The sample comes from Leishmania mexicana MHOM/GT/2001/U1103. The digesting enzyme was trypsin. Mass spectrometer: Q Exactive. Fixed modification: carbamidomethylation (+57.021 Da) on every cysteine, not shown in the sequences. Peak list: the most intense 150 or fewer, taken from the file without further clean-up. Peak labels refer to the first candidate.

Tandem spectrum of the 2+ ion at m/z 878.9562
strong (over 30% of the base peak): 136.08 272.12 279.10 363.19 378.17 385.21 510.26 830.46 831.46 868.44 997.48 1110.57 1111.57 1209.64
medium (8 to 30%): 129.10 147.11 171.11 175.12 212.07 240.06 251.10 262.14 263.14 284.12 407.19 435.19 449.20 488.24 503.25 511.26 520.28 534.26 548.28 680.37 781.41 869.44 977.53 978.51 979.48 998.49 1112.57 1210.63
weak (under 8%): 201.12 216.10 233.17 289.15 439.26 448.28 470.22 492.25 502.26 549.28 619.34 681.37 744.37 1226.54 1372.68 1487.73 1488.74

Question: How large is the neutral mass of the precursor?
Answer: 1755.898 Da, calculated as (m/z − 1.00728) × 2.

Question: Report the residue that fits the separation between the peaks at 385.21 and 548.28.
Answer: gap=163.07; residue=tyrosine (Y); residue mass=163.06

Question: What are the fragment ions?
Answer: 147.11 y1, 262.14 y2, 363.19 y3, 510.26 y4, 680.37 y6, 781.41 y7, 868.44 y8, 997.48 y9, 1110.57 y10, 1209.64 y11, 1487.73 y13, 744.37 y13++, 171.11 b2, 385.21 b4, 548.28 b5, 129.10 y1-H2O, 492.25 y4-H2O, 979.48 y9-H2O, 520.28 a5, 251.10 internal DY-CO, 263.14 internal YV, 272.12 internal GVD, 279.10 internal DY, 378.17 internal VDY, 435.19 internal GVDY, 136.08 immonium Y, 511.26 y4 M+1, 549.28 b5 M+1, 681.37 y6 M+1, 869.44 y8 M+1, 998.49 y9 M+1, 1111.57 y10 M+1, 1112.57 y10 M+2

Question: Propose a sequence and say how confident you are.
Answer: LGVDYVIESTGLFTDK
Confidence: very strong

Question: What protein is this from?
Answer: Glyceraldehyde-3-phosphate dehydrogenase (LMXM_29_2980, E9B170), residues 103 to 118.

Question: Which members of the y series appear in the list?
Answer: y1, y2, y3, y4, y6, y7, y8, y9, y10, y11 and y13.

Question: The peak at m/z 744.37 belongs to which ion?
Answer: m/z: 744.37 | Ion: y13++ | Description: the last 13 residues (DYVIESTGLFTDK), charge 2+

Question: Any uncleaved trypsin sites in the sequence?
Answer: No missed sites.